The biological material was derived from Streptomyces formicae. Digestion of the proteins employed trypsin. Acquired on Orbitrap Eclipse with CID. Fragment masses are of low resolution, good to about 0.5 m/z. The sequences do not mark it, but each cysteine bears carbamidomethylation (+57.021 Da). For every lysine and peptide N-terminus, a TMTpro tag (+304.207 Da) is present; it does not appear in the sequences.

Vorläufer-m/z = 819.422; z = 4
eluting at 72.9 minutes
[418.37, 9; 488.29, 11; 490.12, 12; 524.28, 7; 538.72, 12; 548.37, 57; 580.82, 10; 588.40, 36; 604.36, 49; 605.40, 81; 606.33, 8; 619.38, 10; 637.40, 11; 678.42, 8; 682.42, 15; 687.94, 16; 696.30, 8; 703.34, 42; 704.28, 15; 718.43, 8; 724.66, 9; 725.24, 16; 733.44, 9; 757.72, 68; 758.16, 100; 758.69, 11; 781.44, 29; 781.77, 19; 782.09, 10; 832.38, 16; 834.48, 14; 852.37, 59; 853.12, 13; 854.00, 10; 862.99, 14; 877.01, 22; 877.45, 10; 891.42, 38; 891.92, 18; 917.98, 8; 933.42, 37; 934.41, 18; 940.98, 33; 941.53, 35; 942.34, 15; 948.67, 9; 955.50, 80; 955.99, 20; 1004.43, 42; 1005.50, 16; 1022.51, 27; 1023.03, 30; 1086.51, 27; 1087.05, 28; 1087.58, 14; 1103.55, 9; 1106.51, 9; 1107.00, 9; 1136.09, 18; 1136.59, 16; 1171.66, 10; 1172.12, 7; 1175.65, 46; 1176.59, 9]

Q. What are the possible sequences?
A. TNVVAGEAGGITQHIGAYQVATEVNGEER (confidence 99%)

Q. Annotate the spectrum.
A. y(4) at 490.12, y(5) at 604.36, y(6) at 703.34, y(7) at 832.38, y(8) at 933.42, y(9) at 1004.43, y(13)++ at 733.44, b(3) at 619.38, b(4) at 718.43, b(8)++ at 524.28, b(15)++ at 877.01, b(17)++ at 940.98, b(18)++ at 1023.03, b(20)++ at 1136.09, b(21)++ at 1171.66, y(10) or b(9) at 1103.55, y(6) iso1 at 704.28, y(8) iso1 at 934.41, y(9) iso1 at 1005.50

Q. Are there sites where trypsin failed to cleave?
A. It has none.

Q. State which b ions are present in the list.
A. b3, b4, b8, b15, b17, b18, b20 and b21.

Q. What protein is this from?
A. Translation initiation factor IF-2 (infB, A0A291QGN2), residues 131 to 159.